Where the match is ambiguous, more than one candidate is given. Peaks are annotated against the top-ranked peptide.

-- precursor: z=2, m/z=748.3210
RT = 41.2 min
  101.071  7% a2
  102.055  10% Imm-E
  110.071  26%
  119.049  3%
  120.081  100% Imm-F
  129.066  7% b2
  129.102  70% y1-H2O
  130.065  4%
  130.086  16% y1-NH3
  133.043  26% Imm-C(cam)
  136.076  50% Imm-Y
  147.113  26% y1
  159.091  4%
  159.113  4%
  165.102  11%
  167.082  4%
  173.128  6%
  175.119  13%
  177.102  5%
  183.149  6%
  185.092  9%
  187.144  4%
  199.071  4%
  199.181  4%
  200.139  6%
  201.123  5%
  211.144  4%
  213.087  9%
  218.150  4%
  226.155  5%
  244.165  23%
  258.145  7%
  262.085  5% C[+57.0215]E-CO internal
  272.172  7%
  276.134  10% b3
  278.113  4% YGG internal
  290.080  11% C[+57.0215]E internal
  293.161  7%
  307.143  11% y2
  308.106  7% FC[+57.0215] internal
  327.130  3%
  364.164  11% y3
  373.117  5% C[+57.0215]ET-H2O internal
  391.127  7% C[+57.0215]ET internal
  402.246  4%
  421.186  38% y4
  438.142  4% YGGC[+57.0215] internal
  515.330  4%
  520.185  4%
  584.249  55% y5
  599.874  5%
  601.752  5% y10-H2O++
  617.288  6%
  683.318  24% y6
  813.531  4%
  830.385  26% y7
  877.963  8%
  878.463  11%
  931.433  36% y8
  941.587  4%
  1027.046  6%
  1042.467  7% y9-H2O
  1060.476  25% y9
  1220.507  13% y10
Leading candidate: AGFC[+57.0215]ETFVYGGC[+57.0215]K (prob. 99%)
Theoretical neutral mass: 1494.6272 Da
Error: +0.2 ppm
Share of listed intensity explained: 72%
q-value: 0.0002
Measured neutral mass: 1494.627 Da
Order not shown by the fragments: A1-G2

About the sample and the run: The protein sample was treated with trypsin for digestion. MS used: Q Exactive HF-X.